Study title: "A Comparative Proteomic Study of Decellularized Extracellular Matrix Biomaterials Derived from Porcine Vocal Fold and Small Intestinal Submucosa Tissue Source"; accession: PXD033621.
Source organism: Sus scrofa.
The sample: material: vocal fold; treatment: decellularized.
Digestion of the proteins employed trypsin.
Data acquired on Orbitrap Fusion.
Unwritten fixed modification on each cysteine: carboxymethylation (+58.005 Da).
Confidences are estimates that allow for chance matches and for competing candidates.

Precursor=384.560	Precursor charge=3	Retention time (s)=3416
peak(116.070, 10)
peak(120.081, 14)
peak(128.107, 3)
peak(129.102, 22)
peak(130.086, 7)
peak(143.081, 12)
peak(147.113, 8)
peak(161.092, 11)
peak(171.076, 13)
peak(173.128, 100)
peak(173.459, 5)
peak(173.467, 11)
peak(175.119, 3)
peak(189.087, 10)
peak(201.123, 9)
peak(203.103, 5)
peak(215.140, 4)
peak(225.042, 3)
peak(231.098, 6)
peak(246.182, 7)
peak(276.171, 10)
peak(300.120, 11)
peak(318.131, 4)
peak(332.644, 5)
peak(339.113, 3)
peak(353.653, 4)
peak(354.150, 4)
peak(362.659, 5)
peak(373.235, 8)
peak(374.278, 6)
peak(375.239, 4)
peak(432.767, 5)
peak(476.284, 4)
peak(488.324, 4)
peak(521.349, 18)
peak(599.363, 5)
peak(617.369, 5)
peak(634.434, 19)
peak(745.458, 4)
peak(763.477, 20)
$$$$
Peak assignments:
y1	147.113
y2	246.182
y3	374.278
y4	521.349
y5	634.434
y6	763.477
y7++	432.767
y8++	476.284
b2	201.123
y1-H2O	129.102
y1-NH3	130.086
y6-H2O	745.458
y6-H2O++	373.235
a2	173.128
ST-CO internal	161.092
ST-H2O internal	171.076
ST internal	189.087
TE-CO internal	203.103
TE internal	231.098
FK internal	276.171
STE-H2O internal	300.120
STE internal	318.131
FKV internal	375.239
LFKV internal	488.324
F immonium	120.081
Plausible peptides:
1. SLSTELFKVK | 99%
Modifications: none
Calculated mass: 1150.6598 Da
Explained intensity: 80%
Bond coverage: 8 of 9
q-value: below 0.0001